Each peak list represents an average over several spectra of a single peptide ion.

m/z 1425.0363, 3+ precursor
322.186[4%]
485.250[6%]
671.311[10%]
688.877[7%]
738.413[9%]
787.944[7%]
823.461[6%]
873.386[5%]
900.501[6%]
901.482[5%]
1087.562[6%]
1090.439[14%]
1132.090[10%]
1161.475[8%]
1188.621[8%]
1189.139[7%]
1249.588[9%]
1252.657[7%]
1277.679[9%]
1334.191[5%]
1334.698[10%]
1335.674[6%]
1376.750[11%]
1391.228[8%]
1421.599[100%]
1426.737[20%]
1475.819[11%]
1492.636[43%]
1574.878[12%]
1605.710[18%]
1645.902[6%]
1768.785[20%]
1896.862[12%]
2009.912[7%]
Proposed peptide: KLEEHGALANTIVVVATASESAALQ(deam)YLAPYAGC(cam)AMGEYFR
P(correct): 90%
Modified residues: deamidation on Q25 and carbamidomethylation on C33; Elemental formula: C190H294N48O60S2; Monoisotopic mass: 4272.0871 Da; Intensity explained: 88%; Bond coverage: 17 of 39; Taxon: Escherichia coli; Stretches of unproven order: K1-I12, T17-A23, P29-Y30, G32-C33, A34-M35, G36-E37, F39-R40
Explained peaks:
322.19: y2
485.25: y3
671.31: y5
688.88: b13^2
738.41: b14^2
787.94: b15^2
823.46: b16^2
873.39: y7
900.50: b18-H2O^2
1087.56: b22-H2O^2
1090.44: y9
1132.09: b23^2
1161.48: y10
1188.62: b24^2
1189.14: b24^2 isotope
1277.68: b12
1334.70: b26^2
1376.75: b13
1391.23: b27^2
1421.60: y12
1426.74: b28^2
1475.82: b14
1492.64: y13
1574.88: b15
1605.71: y14
1645.90: b16
1768.79: y15

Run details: Taxon: Escherichia coli. The spectra were recorded with HCD fragmentation.